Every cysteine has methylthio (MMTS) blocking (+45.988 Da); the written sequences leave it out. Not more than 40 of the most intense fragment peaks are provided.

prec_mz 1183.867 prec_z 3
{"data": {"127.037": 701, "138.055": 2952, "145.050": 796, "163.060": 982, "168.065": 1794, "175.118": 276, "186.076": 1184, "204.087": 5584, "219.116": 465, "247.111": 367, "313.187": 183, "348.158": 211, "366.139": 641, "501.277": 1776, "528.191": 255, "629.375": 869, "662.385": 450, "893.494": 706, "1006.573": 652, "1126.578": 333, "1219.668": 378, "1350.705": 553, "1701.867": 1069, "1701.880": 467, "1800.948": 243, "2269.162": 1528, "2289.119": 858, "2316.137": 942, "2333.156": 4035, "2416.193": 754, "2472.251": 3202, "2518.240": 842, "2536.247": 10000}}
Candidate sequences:
1) M[Oxidation]VTAN[Glycan:HexNAc2Hex5]VTSYMNVLTYKPTQR - 90%
Theoretical neutral mass: 3548.5784 Da; Bonds covered: 11 of 19; Protein match: Zona pellucida sperm-binding protein 3-like (ZP3, A0AAD8D2L1)
Peaks accounted for: 175.118 -> y1; 501.277 -> y4; 629.375 -> y5; 893.494 -> y7; 1006.573 -> y8; 1219.668 -> y10; 1350.705 -> y11; 1701.867 -> y14; 1800.948 -> y15; 247.111 -> b2; 348.158 -> b3; 219.116 -> a2; 138.055 -> ox HexNAc fragment; 168.065 -> ox HexNAc-2H2O; 186.076 -> ox HexNAc-H2O; 204.087 -> ox HexNAc; 366.139 -> ox HexHexNAc; 528.191 -> ox Hex2HexNAc; 2333.156 -> Y0; 2536.247 -> Y1

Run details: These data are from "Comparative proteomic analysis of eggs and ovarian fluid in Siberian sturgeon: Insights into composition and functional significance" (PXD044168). Source organism: Acipenser baerii. The protease here was trypsin. Recorded on Orbitrap Exploris 480.